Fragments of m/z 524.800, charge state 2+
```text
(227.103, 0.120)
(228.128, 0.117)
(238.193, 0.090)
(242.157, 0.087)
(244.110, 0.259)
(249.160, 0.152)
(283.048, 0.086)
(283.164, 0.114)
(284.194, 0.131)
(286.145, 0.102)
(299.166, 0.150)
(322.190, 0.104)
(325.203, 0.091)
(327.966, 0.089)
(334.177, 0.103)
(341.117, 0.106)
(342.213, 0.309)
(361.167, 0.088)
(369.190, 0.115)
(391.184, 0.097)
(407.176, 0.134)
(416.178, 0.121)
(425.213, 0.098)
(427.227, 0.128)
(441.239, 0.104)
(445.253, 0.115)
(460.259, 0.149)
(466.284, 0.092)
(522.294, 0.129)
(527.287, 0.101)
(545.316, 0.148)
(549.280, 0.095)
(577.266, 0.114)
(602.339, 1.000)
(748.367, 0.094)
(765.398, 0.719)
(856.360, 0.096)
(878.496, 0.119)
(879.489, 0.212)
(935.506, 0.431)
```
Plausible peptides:
1) LGLYGWIAR [99%]
PTMs: none | Bond coverage: 5 of 8 | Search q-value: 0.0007 | Precursor neutral mass: 1047.585 Da
Annotated peaks:
```text
(227.103, 0.120) ?
(228.128, 0.117) ?
(238.193, 0.090) ?
(242.157, 0.087) ?
(244.110, 0.259) ?
(249.160, 0.152) ?
(283.048, 0.086) ?
(283.164, 0.114) ?
(284.194, 0.131) b3
(286.145, 0.102) ?
(299.166, 0.150) ?
(322.190, 0.104) ?
(325.203, 0.091) ?
(327.966, 0.089) ?
(334.177, 0.103) ?
(341.117, 0.106) ?
(342.213, 0.309) y3-NH3
(361.167, 0.088) ?
(369.190, 0.115) ?
(391.184, 0.097) ?
(407.176, 0.134) ?
(416.178, 0.121) ?
(425.213, 0.098) ?
(427.227, 0.128) ?
(441.239, 0.104) ?
(445.253, 0.115) ?
(460.259, 0.149) ?
(466.284, 0.092) ?
(522.294, 0.129) ?
(527.287, 0.101) ?
(545.316, 0.148) y4
(549.280, 0.095) ?
(577.266, 0.114) ?
(602.339, 1.000) y5
(748.367, 0.094) y6-NH3
(765.398, 0.719) y6
(856.360, 0.096) ?
(878.496, 0.119) y7
(879.489, 0.212) ?
(935.506, 0.431) y8
```

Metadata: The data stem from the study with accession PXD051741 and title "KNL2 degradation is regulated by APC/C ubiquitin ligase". Sample organism: Arabidopsis thaliana. The sample: extract: IgG bead affinity purification, in-gel tryptic digest. Proteins were cut into peptides with trypsin. Instrument | maXis.